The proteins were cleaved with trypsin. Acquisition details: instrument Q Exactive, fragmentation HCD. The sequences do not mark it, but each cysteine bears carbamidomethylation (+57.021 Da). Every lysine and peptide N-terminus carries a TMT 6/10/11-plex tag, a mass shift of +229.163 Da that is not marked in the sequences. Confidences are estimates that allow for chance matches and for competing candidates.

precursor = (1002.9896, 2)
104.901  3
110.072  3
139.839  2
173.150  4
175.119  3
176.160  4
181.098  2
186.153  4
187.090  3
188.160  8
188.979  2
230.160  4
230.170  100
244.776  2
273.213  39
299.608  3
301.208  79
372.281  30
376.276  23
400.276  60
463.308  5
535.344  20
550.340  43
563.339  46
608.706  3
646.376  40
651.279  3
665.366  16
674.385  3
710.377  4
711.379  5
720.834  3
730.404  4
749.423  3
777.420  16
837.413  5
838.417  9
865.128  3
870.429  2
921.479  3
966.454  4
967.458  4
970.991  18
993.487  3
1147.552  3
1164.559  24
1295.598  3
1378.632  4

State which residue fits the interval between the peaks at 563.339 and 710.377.
The residue matching the gap of 147.038 is methionine (M) with oxidation, residue mass 147.035.

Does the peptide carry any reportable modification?
Yes, it has oxidation on M4.

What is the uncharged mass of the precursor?
2003.965 Da, obtained as 2 × (m/z − 1.00728).

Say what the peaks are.
y_1 376.276
y_2 463.308
y_3 550.340
y_4 665.366
y_6 837.413
y_7 966.454
y_9 1164.559
y_10 1295.598
b_1 301.208
b_2 400.276
b_3 563.339
b_4 710.377
y_11-CH4SO 1378.632
b_4-CH4SO 646.376
b_5-CH4SO 777.420
a_1 273.213
a_2 372.281
a_3 535.344
precursor-CH4SO²⁺ 970.991
whole tag 230.170
y_7 M+1 967.458

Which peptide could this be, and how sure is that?
* AVYM(+15.99)MPTEGDDSSK	99%

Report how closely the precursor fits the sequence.
Theoretical m/z = 1002.9866, thus error = +3.0 ppm.

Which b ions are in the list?
b1, b2, b3 and b4.